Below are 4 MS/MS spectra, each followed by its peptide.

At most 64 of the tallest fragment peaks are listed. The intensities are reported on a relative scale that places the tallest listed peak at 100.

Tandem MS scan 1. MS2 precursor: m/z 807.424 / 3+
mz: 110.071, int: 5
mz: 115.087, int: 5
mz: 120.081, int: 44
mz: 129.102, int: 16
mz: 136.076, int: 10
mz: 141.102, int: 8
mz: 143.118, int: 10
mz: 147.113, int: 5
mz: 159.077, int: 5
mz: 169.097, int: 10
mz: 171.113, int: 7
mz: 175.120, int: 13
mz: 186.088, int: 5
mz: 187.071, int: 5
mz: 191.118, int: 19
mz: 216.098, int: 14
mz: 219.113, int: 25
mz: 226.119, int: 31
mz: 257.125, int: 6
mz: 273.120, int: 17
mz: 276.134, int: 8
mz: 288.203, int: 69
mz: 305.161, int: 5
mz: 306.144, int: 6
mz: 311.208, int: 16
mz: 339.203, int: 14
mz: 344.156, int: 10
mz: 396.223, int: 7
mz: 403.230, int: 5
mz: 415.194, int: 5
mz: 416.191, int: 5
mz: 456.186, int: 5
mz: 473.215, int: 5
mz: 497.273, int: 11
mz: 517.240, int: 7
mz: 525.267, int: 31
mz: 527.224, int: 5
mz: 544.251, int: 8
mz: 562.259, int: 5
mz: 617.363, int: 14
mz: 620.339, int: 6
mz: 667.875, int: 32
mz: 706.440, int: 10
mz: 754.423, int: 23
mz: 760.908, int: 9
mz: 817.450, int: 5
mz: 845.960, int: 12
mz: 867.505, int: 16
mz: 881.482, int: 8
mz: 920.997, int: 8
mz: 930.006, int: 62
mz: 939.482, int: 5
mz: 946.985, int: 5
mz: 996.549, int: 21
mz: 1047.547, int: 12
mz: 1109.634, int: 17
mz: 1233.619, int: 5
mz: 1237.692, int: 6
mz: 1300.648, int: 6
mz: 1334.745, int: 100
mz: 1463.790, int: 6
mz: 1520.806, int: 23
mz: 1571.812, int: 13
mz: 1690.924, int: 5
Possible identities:
1. FASQGAPAGLGEPQLELHTLDLR (99%)
Matched peaks:
mz: 110.071, int: 5 (immonium H)
mz: 115.087, int: 5 (none)
mz: 120.081, int: 44 (immonium F)
mz: 129.102, int: 16 (none)
mz: 136.076, int: 10 (none)
mz: 141.102, int: 8 (int(AP-CO))
mz: 143.118, int: 10 (int(GL-CO))
mz: 147.113, int: 5 (none)
mz: 159.077, int: 5 (int(AS))
mz: 169.097, int: 10 (int(AP))
mz: 171.113, int: 7 (int(GL))
mz: 175.120, int: 13 (y1+)
mz: 186.088, int: 5 (int(QG))
mz: 187.071, int: 5 (int(GE))
mz: 191.118, int: 19 (a2+)
mz: 216.098, int: 14 (int(SQ))
mz: 219.113, int: 25 (b2+)
mz: 226.119, int: 31 (int(PQ))
mz: 257.125, int: 6 (int(QGA))
mz: 273.120, int: 17 (int(SQG))
mz: 276.134, int: 8 (none)
mz: 288.203, int: 69 (y2+)
mz: 305.161, int: 5 (none)
mz: 306.144, int: 6 (b3+)
mz: 311.208, int: 16 (none)
mz: 339.203, int: 14 (int(PQL))
mz: 344.156, int: 10 (int(ASQG))
mz: 396.223, int: 7 (int(PAGLG))
mz: 403.230, int: 5 (y3+)
mz: 415.194, int: 5 (none)
mz: 416.191, int: 5 (b4-H2O+)
mz: 456.186, int: 5 (none)
mz: 473.215, int: 5 (b5-H2O+)
mz: 497.273, int: 11 (none)
mz: 517.240, int: 7 (none)
mz: 525.267, int: 31 (int(PAGLGE))
mz: 527.224, int: 5 (none)
mz: 544.251, int: 8 (b6-H2O+)
mz: 562.259, int: 5 (b6+)
mz: 617.363, int: 14 (y5+)
mz: 620.339, int: 6 (none)
mz: 667.875, int: 32 (y11++)
mz: 706.440, int: 10 (none)
mz: 754.423, int: 23 (y6+)
mz: 760.908, int: 9 (y13++)
mz: 817.450, int: 5 (y14++)
mz: 845.960, int: 12 (y15++)
mz: 867.505, int: 16 (y7+)
mz: 881.482, int: 8 (y16++)
mz: 920.997, int: 8 (y17-H2O++)
mz: 930.006, int: 62 (y17++)
mz: 939.482, int: 5 (none)
mz: 946.985, int: 5 (none)
mz: 996.549, int: 21 (y8+)
mz: 1047.547, int: 12 (none)
mz: 1109.634, int: 17 (y9+)
mz: 1233.619, int: 5 (none)
mz: 1237.692, int: 6 (y10+)
mz: 1300.648, int: 6 (none)
mz: 1334.745, int: 100 (y11+)
mz: 1463.790, int: 6 (y12+)
mz: 1520.806, int: 23 (y13+)
mz: 1571.812, int: 13 (none)
mz: 1690.924, int: 5 (y15+)

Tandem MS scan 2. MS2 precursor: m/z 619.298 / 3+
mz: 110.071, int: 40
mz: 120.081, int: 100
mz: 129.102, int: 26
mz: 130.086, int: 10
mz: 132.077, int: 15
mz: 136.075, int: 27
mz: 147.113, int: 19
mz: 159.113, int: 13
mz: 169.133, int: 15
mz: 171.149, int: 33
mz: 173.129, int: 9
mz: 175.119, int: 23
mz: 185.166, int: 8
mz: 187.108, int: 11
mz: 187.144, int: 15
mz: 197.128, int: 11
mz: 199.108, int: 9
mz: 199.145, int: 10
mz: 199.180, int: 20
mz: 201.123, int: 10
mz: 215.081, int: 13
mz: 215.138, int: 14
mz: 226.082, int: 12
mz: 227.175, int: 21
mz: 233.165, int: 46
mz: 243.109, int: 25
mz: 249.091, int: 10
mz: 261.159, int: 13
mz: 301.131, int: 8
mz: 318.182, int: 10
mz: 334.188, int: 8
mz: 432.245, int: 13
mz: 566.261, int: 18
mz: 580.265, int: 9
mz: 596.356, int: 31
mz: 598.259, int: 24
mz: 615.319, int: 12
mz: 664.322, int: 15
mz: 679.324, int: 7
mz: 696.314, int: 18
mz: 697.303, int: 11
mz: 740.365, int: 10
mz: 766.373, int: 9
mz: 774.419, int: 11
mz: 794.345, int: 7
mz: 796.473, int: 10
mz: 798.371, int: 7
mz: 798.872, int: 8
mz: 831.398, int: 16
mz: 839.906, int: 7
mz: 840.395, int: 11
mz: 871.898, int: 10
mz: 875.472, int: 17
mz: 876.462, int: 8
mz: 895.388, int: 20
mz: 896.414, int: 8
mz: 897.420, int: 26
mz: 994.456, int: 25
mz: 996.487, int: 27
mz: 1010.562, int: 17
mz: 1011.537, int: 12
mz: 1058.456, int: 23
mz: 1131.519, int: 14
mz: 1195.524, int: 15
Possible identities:
1. IFGFPVHYTDVSNM(ox)GR (99%)
Matched peaks:
mz: 110.071, int: 40 (immonium H)
mz: 120.081, int: 100 (immonium F)
mz: 129.102, int: 26 (none)
mz: 130.086, int: 10 (none)
mz: 132.077, int: 15 (none)
mz: 136.075, int: 27 (immonium Y)
mz: 147.113, int: 19 (none)
mz: 159.113, int: 13 (none)
mz: 169.133, int: 15 (none)
mz: 171.149, int: 33 (none)
mz: 173.129, int: 9 (none)
mz: 175.119, int: 23 (y1+)
mz: 185.166, int: 8 (none)
mz: 187.108, int: 11 (none)
mz: 187.144, int: 15 (none)
mz: 197.128, int: 11 (none)
mz: 199.108, int: 9 (none)
mz: 199.145, int: 10 (none)
mz: 199.180, int: 20 (none)
mz: 201.123, int: 10 (none)
mz: 215.081, int: 13 (none)
mz: 215.138, int: 14 (none)
mz: 226.082, int: 12 (none)
mz: 227.175, int: 21 (none)
mz: 233.165, int: 46 (a2+)
mz: 243.109, int: 25 (none)
mz: 249.091, int: 10 (none)
mz: 261.159, int: 13 (b2+)
mz: 301.131, int: 8 (none)
mz: 318.182, int: 10 (b3+)
mz: 334.188, int: 8 (int(PVH))
mz: 432.245, int: 13 (none)
mz: 566.261, int: 18 (y10-CH4SO++)
mz: 580.265, int: 9 (none)
mz: 596.356, int: 31 (none)
mz: 598.259, int: 24 (y10++)
mz: 615.319, int: 12 (y6-CH4SO+)
mz: 664.322, int: 15 (y12-CH4SO++)
mz: 679.324, int: 7 (y6+)
mz: 696.314, int: 18 (y12++)
mz: 697.303, int: 11 (none)
mz: 740.365, int: 10 (none)
mz: 766.373, int: 9 (none)
mz: 774.419, int: 11 (none)
mz: 794.345, int: 7 (y7+)
mz: 796.473, int: 10 (none)
mz: 798.371, int: 7 (y14++)
mz: 798.872, int: 8 (y14++ isotope)
mz: 831.398, int: 16 (y8-CH4SO+)
mz: 839.906, int: 7 (y15-CH4SO++)
mz: 840.395, int: 11 (none)
mz: 871.898, int: 10 (y15++)
mz: 875.472, int: 17 (none)
mz: 876.462, int: 8 (none)
mz: 895.388, int: 20 (y8+)
mz: 896.414, int: 8 (none)
mz: 897.420, int: 26 (none)
mz: 994.456, int: 25 (y9-CH4SO+)
mz: 996.487, int: 27 (none)
mz: 1010.562, int: 17 (none)
mz: 1011.537, int: 12 (none)
mz: 1058.456, int: 23 (y9+)
mz: 1131.519, int: 14 (y10-CH4SO+)
mz: 1195.524, int: 15 (y10+)

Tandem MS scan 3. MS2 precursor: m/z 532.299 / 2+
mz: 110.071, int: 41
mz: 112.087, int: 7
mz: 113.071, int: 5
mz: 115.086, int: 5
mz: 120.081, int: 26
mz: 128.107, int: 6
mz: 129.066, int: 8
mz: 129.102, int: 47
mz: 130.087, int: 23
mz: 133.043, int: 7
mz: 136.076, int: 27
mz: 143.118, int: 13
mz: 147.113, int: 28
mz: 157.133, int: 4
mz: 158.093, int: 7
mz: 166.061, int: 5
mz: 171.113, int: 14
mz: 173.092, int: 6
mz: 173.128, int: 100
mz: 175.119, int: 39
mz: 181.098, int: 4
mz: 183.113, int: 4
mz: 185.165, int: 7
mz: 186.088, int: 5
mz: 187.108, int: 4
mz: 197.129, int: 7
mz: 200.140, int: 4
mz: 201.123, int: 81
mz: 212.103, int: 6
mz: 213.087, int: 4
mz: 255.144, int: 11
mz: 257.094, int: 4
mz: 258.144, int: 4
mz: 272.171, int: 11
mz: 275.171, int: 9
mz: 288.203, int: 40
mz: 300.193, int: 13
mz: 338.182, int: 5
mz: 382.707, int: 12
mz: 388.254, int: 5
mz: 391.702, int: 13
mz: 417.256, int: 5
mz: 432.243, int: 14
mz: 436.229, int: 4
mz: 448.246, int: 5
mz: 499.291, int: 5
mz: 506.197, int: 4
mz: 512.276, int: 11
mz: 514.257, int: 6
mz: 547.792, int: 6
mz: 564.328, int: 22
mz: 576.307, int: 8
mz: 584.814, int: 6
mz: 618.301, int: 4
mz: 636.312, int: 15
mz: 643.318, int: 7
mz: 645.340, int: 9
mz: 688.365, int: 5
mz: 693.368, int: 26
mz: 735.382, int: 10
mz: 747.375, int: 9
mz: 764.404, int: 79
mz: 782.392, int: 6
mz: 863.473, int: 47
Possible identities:
1. SLVAEFNRK (99%)
Matched peaks:
mz: 110.071, int: 41 (none)
mz: 112.087, int: 7 (immonium R-NH3)
mz: 113.071, int: 5 (none)
mz: 115.086, int: 5 (none)
mz: 120.081, int: 26 (immonium F)
mz: 128.107, int: 6 (none)
mz: 129.066, int: 8 (none)
mz: 129.102, int: 47 (y1-H2O+)
mz: 130.087, int: 23 (y1-NH3+)
mz: 133.043, int: 7 (none)
mz: 136.076, int: 27 (none)
mz: 143.118, int: 13 (int(VA-CO))
mz: 147.113, int: 28 (y1+)
mz: 157.133, int: 4 (none)
mz: 158.093, int: 7 (none)
mz: 166.061, int: 5 (none)
mz: 171.113, int: 14 (int(VA))
mz: 173.092, int: 6 (none)
mz: 173.128, int: 100 (a2+)
mz: 175.119, int: 39 (none)
mz: 181.098, int: 4 (none)
mz: 183.113, int: 4 (b2-H2O+)
mz: 185.165, int: 7 (none)
mz: 186.088, int: 5 (none)
mz: 187.108, int: 4 (none)
mz: 197.129, int: 7 (none)
mz: 200.140, int: 4 (none)
mz: 201.123, int: 81 (b2+)
mz: 212.103, int: 6 (none)
mz: 213.087, int: 4 (none)
mz: 255.144, int: 11 (none)
mz: 257.094, int: 4 (none)
mz: 258.144, int: 4 (none)
mz: 272.171, int: 11 (none)
mz: 275.171, int: 9 (none)
mz: 288.203, int: 40 (none)
mz: 300.193, int: 13 (b3+)
mz: 338.182, int: 5 (y5-H2O++)
mz: 382.707, int: 12 (y6++)
mz: 388.254, int: 5 (none)
mz: 391.702, int: 13 (none)
mz: 417.256, int: 5 (y3+)
mz: 432.243, int: 14 (y7++)
mz: 436.229, int: 4 (none)
mz: 448.246, int: 5 (none)
mz: 499.291, int: 5 (none)
mz: 506.197, int: 4 (none)
mz: 512.276, int: 11 (none)
mz: 514.257, int: 6 (none)
mz: 547.792, int: 6 (none)
mz: 564.328, int: 22 (y4+)
mz: 576.307, int: 8 (none)
mz: 584.814, int: 6 (none)
mz: 618.301, int: 4 (none)
mz: 636.312, int: 15 (none)
mz: 643.318, int: 7 (none)
mz: 645.340, int: 9 (none)
mz: 688.365, int: 5 (none)
mz: 693.368, int: 26 (y5+)
mz: 735.382, int: 10 (none)
mz: 747.375, int: 9 (y6-NH3+)
mz: 764.404, int: 79 (y6+)
mz: 782.392, int: 6 (none)
mz: 863.473, int: 47 (y7+)

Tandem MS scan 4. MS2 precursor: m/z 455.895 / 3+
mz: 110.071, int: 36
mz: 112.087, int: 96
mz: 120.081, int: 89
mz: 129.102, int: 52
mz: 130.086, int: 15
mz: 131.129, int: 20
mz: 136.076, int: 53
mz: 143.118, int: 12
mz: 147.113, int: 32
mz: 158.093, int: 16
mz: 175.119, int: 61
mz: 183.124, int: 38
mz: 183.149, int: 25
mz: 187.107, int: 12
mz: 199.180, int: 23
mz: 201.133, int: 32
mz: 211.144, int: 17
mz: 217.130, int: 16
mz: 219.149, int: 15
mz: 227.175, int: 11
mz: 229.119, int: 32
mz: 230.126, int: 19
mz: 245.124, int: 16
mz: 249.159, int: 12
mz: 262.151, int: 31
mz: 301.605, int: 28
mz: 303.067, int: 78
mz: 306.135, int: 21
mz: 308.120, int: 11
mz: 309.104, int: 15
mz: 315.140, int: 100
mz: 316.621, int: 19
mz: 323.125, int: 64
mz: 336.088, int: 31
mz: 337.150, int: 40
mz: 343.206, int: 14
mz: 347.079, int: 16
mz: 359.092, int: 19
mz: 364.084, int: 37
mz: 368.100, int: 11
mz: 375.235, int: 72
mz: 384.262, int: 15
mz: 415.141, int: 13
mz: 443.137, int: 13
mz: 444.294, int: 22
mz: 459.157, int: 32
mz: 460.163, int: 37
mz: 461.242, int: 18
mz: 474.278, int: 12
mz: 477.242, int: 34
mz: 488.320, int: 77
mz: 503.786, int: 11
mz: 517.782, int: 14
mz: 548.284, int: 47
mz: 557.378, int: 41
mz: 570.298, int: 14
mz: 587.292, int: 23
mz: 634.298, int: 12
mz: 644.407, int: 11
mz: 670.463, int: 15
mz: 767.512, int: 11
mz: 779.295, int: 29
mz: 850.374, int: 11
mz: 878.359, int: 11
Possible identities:
1. YC(cam)HGGFGVLLSR (99%)
Matched peaks:
mz: 110.071, int: 36 (immonium H)
mz: 112.087, int: 96 (immonium R-NH3)
mz: 120.081, int: 89 (immonium F)
mz: 129.102, int: 52 (none)
mz: 130.086, int: 15 (none)
mz: 131.129, int: 20 (none)
mz: 136.076, int: 53 (immonium Y)
mz: 143.118, int: 12 (none)
mz: 147.113, int: 32 (none)
mz: 158.093, int: 16 (y1-NH3+)
mz: 175.119, int: 61 (y1+)
mz: 183.124, int: 38 (none)
mz: 183.149, int: 25 (none)
mz: 187.107, int: 12 (none)
mz: 199.180, int: 23 (none)
mz: 201.133, int: 32 (none)
mz: 211.144, int: 17 (none)
mz: 217.130, int: 16 (none)
mz: 219.149, int: 15 (none)
mz: 227.175, int: 11 (none)
mz: 229.119, int: 32 (none)
mz: 230.126, int: 19 (none)
mz: 245.124, int: 16 (y2-NH3+)
mz: 249.159, int: 12 (none)
mz: 262.151, int: 31 (y2+)
mz: 301.605, int: 28 (none)
mz: 303.067, int: 78 (none)
mz: 306.135, int: 21 (none)
mz: 308.120, int: 11 (none)
mz: 309.104, int: 15 (none)
mz: 315.140, int: 100 (none)
mz: 316.621, int: 19 (none)
mz: 323.125, int: 64 (none)
mz: 336.088, int: 31 (none)
mz: 337.150, int: 40 (none)
mz: 343.206, int: 14 (none)
mz: 347.079, int: 16 (none)
mz: 359.092, int: 19 (none)
mz: 364.084, int: 37 (none)
mz: 368.100, int: 11 (none)
mz: 375.235, int: 72 (y3+)
mz: 384.262, int: 15 (none)
mz: 415.141, int: 13 (none)
mz: 443.137, int: 13 (none)
mz: 444.294, int: 22 (none)
mz: 459.157, int: 32 (none)
mz: 460.163, int: 37 (none)
mz: 461.242, int: 18 (none)
mz: 474.278, int: 12 (none)
mz: 477.242, int: 34 (none)
mz: 488.320, int: 77 (y4+)
mz: 503.786, int: 11 (none)
mz: 517.782, int: 14 (none)
mz: 548.284, int: 47 (none)
mz: 557.378, int: 41 (none)
mz: 570.298, int: 14 (none)
mz: 587.292, int: 23 (none)
mz: 634.298, int: 12 (none)
mz: 644.407, int: 11 (y6+)
mz: 670.463, int: 15 (none)
mz: 767.512, int: 11 (none)
mz: 779.295, int: 29 (b7+)
mz: 850.374, int: 11 (none)
mz: 878.359, int: 11 (b8+)

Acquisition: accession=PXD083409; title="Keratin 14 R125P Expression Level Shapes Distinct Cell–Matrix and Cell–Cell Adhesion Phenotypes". The sample originates from Homo sapiens. Cells grown 72 h, crosslinked with DTBP, lysed in RIPA, cell bodies washed off, adhesion complexes scraped, acetone-precipitated, in-gel trypsin digested; nanoLC-MS/MS (UltiMate 3000, Q Exactive HF, 60 min gradient), Mascot/Scaffold spectral counting. Experimental condition: material: integrin adhesion complexes from keratinocytes; time: 72 h culture; extract: DTBP-crosslinked integrin adhesion complex isolation, in-gel trypsin digestion. Proteins were subjected to digestion with trypsin. Instrument | Q Exactive HF.